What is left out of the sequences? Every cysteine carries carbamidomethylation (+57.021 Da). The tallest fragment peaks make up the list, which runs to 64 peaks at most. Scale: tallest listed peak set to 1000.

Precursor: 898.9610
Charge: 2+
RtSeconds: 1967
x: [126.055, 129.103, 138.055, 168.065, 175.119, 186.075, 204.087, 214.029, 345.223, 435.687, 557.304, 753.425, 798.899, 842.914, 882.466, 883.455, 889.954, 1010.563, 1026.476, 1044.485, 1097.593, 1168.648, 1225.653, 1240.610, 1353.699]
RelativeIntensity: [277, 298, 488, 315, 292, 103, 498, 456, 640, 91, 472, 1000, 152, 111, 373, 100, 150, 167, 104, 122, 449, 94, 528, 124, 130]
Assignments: 175.119 = y1 | 345.223 = y3 | 557.304 = y5 | 753.425 = y7 | 882.466 = y8 | 1010.563 = y9 | 1097.593 = y10 | 1225.653 = y12 | 1353.699 = y14 | 798.899 = y17++ | 1044.485 = b12 | 1240.610 = b14 | 1026.476 = b12-H2O | 889.954 = precursor-H2O++
First choice: LSGGEGAGASKEPVPDAVR
How sure: 99%
Mods: none
Molecular formula: C75H125N23O28
Explained intensity: 62%
Organism: Dreissena polymorpha

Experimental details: The sample analysed here came from Dreissena polymorpha. enzyme=trypsin. Instrument = Q Exactive HF.